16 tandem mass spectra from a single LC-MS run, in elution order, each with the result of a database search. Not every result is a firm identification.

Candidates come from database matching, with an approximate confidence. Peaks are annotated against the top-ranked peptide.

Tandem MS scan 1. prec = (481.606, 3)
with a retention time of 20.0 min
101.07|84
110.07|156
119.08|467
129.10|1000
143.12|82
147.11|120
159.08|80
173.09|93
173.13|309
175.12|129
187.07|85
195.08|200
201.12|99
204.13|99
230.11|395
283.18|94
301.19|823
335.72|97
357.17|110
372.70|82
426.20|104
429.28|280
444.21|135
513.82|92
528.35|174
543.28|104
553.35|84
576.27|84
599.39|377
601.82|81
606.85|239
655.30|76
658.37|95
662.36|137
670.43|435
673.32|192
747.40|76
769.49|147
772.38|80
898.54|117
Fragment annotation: y1 +K = 147.11; y2 +G = 204.13; y3 +P = 301.19; y4 +K = 429.28; y5 +V = 528.35; y6 +A = 599.39; y7 +A = 670.43; y7(2+) = 335.72; y8 +V = 769.49; y9 +E = 898.54; y10(2+) +K = 513.82; y12(2+) +AD = 606.85; b2 +TQ = 230.11; b6 = 673.32; b7 +V = 772.38; y1-H2O = 129.10; y3-H2O = 283.18; y13-NH3(2+) = 662.36; b6-H2O = 655.30; AD-CO internal = 159.08; AD internal = 187.07; ADKE internal = 444.21; immonium Q = 101.07
Plausible peptides:
  TQADKEVAAVKPGK with an M+1 precursor | 99%
Stretches of unproven order: T1-Q2, A3-D4

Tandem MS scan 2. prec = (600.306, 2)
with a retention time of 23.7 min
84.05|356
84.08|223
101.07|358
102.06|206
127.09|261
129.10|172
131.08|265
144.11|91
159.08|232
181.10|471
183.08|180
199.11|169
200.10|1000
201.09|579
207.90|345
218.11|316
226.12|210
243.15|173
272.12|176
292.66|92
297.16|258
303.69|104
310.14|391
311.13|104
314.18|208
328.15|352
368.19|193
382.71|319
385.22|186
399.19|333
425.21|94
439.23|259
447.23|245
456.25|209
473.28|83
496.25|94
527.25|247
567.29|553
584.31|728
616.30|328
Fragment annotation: y2 +QA = 218.11; y6 = 616.30; b2 +K[+43.0058]A = 243.15; b3 +A = 314.18; b4 +A = 385.22; b5 +A = 456.25; b6 +Q = 584.31; b6(2+) = 292.66; y2-H2O = 200.10; y2-NH3 = 201.09; y3-NH3 = 272.12; b2-NH3 = 226.12; b3-NH3 = 297.16; b4-NH3 = 368.19; b5-NH3 = 439.23; b6-NH3 = 567.29; b8-H2O(2+) = 382.71; b9-H2O(2+) = 447.23; a1 = 144.11; PT-H2O internal = 181.10; PT internal = 199.11; PTE-H2O internal = 310.14; PTE internal = 328.15; PTEA internal = 399.19; PTEAQ internal = 527.25; immonium E-H2O = 84.05; immonium Q = 101.07; immonium E = 102.06
Plausible peptides:
  K[+43.0058]AAAAQPTEAQA | 80%
  [+43.0058]-KAAAAQPTEAQA | 10%

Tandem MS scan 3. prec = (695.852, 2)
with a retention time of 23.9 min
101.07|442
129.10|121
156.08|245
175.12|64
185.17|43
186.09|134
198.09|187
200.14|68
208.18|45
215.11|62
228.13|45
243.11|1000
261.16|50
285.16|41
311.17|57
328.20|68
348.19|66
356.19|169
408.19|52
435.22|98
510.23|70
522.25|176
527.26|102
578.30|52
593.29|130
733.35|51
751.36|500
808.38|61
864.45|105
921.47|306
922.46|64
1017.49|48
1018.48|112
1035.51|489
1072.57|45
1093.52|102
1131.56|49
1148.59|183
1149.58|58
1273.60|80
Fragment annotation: y2 +NK = 261.16; y3 +S = 348.19; y4 +S = 435.22; y5 +S = 522.25; y6 +A = 593.29; y8 +GT = 751.36; y9 +L = 864.45; y10 +G = 921.47; y11 +N = 1035.51; y12 +I = 1148.59; b2 +[+57.0215]-AN = 243.11; b3 +I = 356.19; b5 +NG = 527.26; y1-H2O = 129.10; y8-H2O = 733.35; y11-H2O = 1017.49; y11-NH3 = 1018.48; y12-NH3 = 1131.56; b5-NH3 = 510.23; a1 = 101.07; a2 = 215.11; a3 = 328.20; NI-CO internal = 200.14; NI internal = 228.13; ING internal = 285.16
Plausible peptides:
  [+57.0215]-ANINGLGTASSSNK | 65%
  something else | 35%

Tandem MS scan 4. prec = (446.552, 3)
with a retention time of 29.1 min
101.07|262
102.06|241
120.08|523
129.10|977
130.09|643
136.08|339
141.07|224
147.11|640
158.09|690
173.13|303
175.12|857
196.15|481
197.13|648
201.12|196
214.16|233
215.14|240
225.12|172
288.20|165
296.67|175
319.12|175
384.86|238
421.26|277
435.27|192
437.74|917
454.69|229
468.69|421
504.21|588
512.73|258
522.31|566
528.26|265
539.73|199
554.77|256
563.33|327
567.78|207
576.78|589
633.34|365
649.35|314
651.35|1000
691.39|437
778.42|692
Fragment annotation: y1 +K = 147.11; y11(2+) = 528.26; y12(2+) +P = 576.78; y12(3+) = 384.86; y1-H2O = 129.10; y1-NH3 = 130.09; y12-H2O(2+) = 567.78; a2 = 158.09
Plausible peptides:
  NAPAGSETAVAALK, carrying a calcium ion in place of two protons (+37.947 Da) at an undetermined site | 40%
  something else | 60%

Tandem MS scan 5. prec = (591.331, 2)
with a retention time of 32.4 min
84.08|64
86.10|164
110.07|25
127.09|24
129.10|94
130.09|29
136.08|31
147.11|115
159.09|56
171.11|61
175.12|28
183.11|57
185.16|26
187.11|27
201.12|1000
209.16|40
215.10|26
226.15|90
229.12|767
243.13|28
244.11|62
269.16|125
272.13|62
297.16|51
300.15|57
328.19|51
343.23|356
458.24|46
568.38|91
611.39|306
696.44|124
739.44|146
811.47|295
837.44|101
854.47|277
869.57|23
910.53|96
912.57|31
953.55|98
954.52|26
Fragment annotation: y1 +K = 147.11; y3 +PV = 343.23; y5 +PK[+43.0058] = 611.39; y7 +GA = 739.44; y8 +D = 854.47; y9 +V = 953.55; b2 +DL = 229.12; b3 +V = 328.19; y1-H2O = 129.10; y1-NH3 = 130.09; y8-NH3 = 837.44; a2 = 201.12; VD-CO internal = 187.11; VD internal = 215.10; PK[+43.0058] internal = 269.16; VDG internal = 272.13; immonium K-NH3 = 84.08; immonium L/I = 86.10
Plausible peptides:
  DLVDGAPK[+43.0058]PVK | 90%
Stretches of unproven order: D1-L2, G5-A6, P7-K8, P9-V10

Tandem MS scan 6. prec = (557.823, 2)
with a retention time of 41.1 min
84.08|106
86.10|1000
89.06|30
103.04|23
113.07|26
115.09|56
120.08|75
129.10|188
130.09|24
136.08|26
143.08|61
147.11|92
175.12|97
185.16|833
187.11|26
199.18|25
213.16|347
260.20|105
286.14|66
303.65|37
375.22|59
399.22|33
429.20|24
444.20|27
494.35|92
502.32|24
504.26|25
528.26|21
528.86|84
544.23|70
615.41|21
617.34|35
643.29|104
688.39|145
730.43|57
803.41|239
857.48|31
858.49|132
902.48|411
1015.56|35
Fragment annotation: no assignments
Plausible peptides: none found

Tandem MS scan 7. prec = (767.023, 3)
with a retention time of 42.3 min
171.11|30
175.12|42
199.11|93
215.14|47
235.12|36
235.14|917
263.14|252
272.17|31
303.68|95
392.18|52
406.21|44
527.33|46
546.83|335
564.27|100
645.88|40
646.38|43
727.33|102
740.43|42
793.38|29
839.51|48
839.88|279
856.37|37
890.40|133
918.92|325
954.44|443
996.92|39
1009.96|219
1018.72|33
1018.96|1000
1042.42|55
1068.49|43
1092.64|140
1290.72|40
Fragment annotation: y1 +R = 175.12; y4 +GSS = 406.21; y6 +GT = 564.27; y7 +Y = 727.33; y8 +E = 856.37; y16(2+) = 839.88; y17(2+) +T = 890.40; y18(2+) +G = 918.92; y19(2+) +A = 954.44; y21(2+) +ID = 1068.49; b3 +YID = 392.18
Plausible peptides:
  YIDAGTPTVVFAGEEYGTGSSR with a sodium ion in place of a proton (+21.982 Da); the site is not settled | 40%
  something else | 60%

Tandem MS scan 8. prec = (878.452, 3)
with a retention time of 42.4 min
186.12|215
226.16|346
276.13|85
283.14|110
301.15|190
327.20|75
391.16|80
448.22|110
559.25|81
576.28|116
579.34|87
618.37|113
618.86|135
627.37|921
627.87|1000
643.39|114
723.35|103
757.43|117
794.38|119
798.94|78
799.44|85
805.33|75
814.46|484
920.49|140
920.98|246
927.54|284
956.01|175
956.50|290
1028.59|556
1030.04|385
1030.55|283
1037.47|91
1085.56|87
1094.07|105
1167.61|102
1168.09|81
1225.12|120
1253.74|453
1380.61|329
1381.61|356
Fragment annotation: no assignments
Plausible peptides: none found

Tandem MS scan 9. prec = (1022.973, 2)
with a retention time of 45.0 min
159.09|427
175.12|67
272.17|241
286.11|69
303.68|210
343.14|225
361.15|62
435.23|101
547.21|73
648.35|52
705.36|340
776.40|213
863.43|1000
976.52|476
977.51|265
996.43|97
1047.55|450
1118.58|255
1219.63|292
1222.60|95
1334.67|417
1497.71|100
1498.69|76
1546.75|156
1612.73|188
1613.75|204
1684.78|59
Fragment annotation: y1 +R = 175.12; y2 +P = 272.17; y3 +Y = 435.23; y6 +GGV = 648.35; y7 +G = 705.36; y13 = 1219.63; y14 +D = 1334.67; y15 +Y = 1497.71; y16 +D = 1612.73; b3 +SSW = 361.15; b5 +AD = 547.21; b3-H2O = 343.14; immonium W = 159.09; y16 isotope = 1613.75
Plausible peptides:
  SSWADYDAAAISTGGGVYPR with an M+1 precursor | 99%
Stretches of unproven order: S1-W3, A8-T13, G15-V17

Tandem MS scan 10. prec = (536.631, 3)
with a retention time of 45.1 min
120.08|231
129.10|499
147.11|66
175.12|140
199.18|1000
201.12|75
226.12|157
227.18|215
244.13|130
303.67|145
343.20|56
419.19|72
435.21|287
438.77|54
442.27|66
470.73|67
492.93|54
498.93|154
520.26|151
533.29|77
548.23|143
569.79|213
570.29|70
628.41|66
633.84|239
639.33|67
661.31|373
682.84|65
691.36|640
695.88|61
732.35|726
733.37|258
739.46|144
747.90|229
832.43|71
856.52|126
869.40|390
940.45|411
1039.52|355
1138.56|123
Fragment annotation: y3 +RD[+14.0157]D = 419.19; y4 +E = 548.23; y5 +I = 661.31; y6 +A = 732.35; y7 +H = 869.40; y7(2+) = 435.21; y8 +A = 940.45; y8(2+) = 470.73; y9 +V = 1039.52; y9(2+) = 520.26; y10(2+) +V = 569.79; y11(2+) +K = 633.84; y12(2+) +D = 691.36; y13(2+) +L = 747.90; y13(3+) = 498.93; b2 +LL = 227.18; b7 = 739.46; b8(2+) +H = 438.77; y12-NH3(2+) = 682.84; a2 = 199.18; DK internal = 244.13; DKV internal = 343.20; DKVV internal = 442.27
Plausible peptides:
  LLDKVVAHAIERD[+14.0157]D | 35%
  LLDKVVAHAIERDD[+14.0157] | 35%
  LLDKVVAHAIER[+14.0157]DD | 15%

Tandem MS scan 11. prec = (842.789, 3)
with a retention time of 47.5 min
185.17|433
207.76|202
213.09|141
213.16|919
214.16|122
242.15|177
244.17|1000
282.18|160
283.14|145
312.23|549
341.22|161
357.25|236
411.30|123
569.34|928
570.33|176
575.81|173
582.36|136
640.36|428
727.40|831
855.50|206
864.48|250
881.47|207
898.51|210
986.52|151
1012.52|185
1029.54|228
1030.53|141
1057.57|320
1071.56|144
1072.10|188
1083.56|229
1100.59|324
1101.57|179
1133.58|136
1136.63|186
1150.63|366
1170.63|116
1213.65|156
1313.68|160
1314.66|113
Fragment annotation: y2 +PK = 244.17; y3 +L = 357.25; y5 +PD = 569.34; y6 +A = 640.36; y7 +S = 727.40; y8 +K[+43.0058] = 898.51; y9 +M = 1029.54; y10 +A = 1100.59; y11 +I = 1213.65; b2 +VL = 213.16; b3 +V = 312.23; b4 +V = 411.30; b6 +GN = 582.36; b12 = 1150.63; b13 +Y = 1313.68; y8-NH3 = 881.47; y9-NH3 = 1012.52; y10-NH3 = 1083.56; b12-NH3 = 1133.58; a2 = 185.17; PD internal = 213.09; NPA internal = 283.14
Plausible peptides:
  VLVVGNPANTNAYIAMK[+43.0058]SAPDLPK | 90%
Stretches of unproven order: V1-L2, G5-N6, P7-A12, P20-D21, P23-K24

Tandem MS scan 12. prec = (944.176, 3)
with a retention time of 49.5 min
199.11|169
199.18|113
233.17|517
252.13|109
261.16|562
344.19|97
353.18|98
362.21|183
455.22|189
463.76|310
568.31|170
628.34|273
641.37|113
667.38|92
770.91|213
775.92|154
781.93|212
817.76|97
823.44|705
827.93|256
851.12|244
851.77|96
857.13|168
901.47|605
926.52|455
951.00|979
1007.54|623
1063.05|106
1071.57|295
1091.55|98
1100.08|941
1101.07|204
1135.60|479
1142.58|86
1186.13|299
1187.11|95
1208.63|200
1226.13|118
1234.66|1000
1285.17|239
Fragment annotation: y6 = 641.37; y8 +ER = 926.52; y8(2+) = 463.76; y10 +TD = 1142.58; y11(2+) +I = 628.34; y14(2+) +GID = 770.91; y15(2+) +N = 827.93; y16(2+) +F = 901.47; y17(2+) +V = 951.00; y18(2+) +I = 1007.54; y19(2+) +Q = 1071.57; y20(2+) +G = 1100.08; y21(2+) +A = 1135.60; y22(2+) +T = 1186.13; y23(2+) +P = 1234.66; y23(3+) = 823.44; y24(2+) +T = 1285.17; y24(3+) = 857.13; b2 +FL = 261.16; b3 +T = 362.21; y19-NH3(2+) = 1063.05; y20-NH3(2+) = 1091.55; y23-NH3(2+) = 1226.13; b3-H2O = 344.19; a2 = 233.17; TP internal = 199.11; PTAGQ internal = 455.22; PTAGQI internal = 568.31
Plausible peptides:
  FLTPTAGQIVFNGIDITDERPAQVAR with an M+1 precursor | 99%
Stretches of unproven order: F1-L2, G13-D15, T17-D18, E19-R20, P21-R26

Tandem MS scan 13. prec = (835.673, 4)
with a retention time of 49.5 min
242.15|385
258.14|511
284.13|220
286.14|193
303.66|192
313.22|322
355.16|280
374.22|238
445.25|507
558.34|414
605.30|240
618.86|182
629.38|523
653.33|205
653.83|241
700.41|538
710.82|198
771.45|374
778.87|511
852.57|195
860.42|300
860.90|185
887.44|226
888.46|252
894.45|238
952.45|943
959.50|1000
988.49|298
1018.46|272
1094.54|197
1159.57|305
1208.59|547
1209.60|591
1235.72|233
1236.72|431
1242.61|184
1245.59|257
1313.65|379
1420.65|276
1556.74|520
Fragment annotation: y3 +AQR = 374.22; y4 +A = 445.25; y5 +I = 558.34; y6 +A = 629.38; y7 +A = 700.41; y8 +A = 771.45; y12 = 1159.57; b8 = 888.46; b9 +A = 959.50; b12 +PGE = 1242.61; b13 +A = 1313.65; PGE internal = 284.13; APGE internal = 355.16
Plausible peptides:
  AASLREPYAPGEAPEAELLNVDSDAAAAIAAQR with an M+2 precursor | 50%
  AASLREPYAPGEAPEAELLN[+0.9840]VDSDAAAAIAAQR with an M+1 precursor | 40%

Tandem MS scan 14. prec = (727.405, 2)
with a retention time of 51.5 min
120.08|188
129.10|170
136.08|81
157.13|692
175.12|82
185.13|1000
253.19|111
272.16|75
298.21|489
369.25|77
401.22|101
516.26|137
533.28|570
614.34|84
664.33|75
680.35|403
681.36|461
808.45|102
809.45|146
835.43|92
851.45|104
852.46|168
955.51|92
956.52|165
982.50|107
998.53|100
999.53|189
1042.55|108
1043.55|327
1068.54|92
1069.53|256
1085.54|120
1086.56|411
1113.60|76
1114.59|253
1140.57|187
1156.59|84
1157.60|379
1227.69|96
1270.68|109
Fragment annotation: y4 = 533.28; y5 +F = 680.35; y6 +K[+43.0058] = 851.45; y7 +F = 998.53; y9 +AS = 1156.59; b2 +AL = 185.13; b3 +L = 298.21; b4 +A = 369.25; y4-NH3 = 516.26; a2 = 157.13; LAS internal = 272.16; immonium F = 120.08
Plausible peptides:
  ALLASFK[+43.0058]FPFRN | 90%
Stretches of unproven order: A1-L2, P9-N12

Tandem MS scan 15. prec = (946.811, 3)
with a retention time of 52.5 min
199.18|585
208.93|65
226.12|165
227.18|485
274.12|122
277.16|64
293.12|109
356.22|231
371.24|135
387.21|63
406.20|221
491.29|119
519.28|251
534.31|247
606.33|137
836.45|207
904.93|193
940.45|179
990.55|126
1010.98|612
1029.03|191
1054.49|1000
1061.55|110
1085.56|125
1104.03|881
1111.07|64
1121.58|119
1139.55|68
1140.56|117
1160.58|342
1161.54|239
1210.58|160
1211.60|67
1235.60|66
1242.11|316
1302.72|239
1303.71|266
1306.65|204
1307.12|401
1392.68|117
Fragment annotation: y3 +PVR = 371.24; y4 +Y = 534.31; y7 +NYE = 940.45; y9 +QA = 1139.55; y10 +A = 1210.58; y17(2+) = 1010.98; y18(2+) +S = 1054.49; y19(2+) +V = 1104.03; y20(2+) +L = 1160.58; y21(2+) +Y = 1242.11; b2 +LL = 227.18; b3 +E = 356.22; b4 +Y = 519.28; a2 = 199.18; a4 = 491.29; YL internal = 277.16; EY internal = 293.12; LEY internal = 406.20
Plausible peptides:
  LLEYLVSPDAQTLYAQANYEYPVR with a sodium ion in place of a proton (+21.982 Da); the site is not settled | 40%
  something else | 60%

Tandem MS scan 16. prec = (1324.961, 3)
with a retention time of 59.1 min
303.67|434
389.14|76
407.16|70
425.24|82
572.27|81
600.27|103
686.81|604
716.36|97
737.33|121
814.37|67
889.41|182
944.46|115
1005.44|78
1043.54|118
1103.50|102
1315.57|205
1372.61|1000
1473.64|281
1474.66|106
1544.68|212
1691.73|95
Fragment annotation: y7 = 889.41; y9 +VD = 1103.50; y12 +PGD = 1372.61; y12(2+) = 686.81; y13 +T = 1473.64; y13(2+) = 737.33; y14 +A = 1544.68; b3 +QYD = 407.16; b6 +PIV = 716.36; b8 +DL = 944.46; b9 +V = 1043.54; b3-H2O = 389.14; b5-NH3 = 600.27; b7-NH3 = 814.37; DPIV internal = 425.24
Plausible peptides:
  QYDPIVDLVQGVTADNYFGSVFATPGDVDNND[+57.0215]NSLR | 35%
  something else | 65%

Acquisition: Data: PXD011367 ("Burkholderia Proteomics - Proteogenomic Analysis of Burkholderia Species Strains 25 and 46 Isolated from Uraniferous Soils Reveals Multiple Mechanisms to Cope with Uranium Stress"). The biological source of the sample is Burkholderia sp. H5.7(2011). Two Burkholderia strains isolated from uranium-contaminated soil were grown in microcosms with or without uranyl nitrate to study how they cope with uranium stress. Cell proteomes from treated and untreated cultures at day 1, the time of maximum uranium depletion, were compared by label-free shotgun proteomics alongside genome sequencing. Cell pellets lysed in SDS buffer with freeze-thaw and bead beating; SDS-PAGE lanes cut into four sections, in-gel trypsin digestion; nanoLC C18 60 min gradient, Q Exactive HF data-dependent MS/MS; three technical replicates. Sample details: strain: SRS-46; genome: SAMN08567954; material: cells; treatment: untreated (no uranium); dose: 0 µM uranium; time: 1 day; medium: 4 M medium with 0.04% yeast extract. The proteins had been digested by trypsin.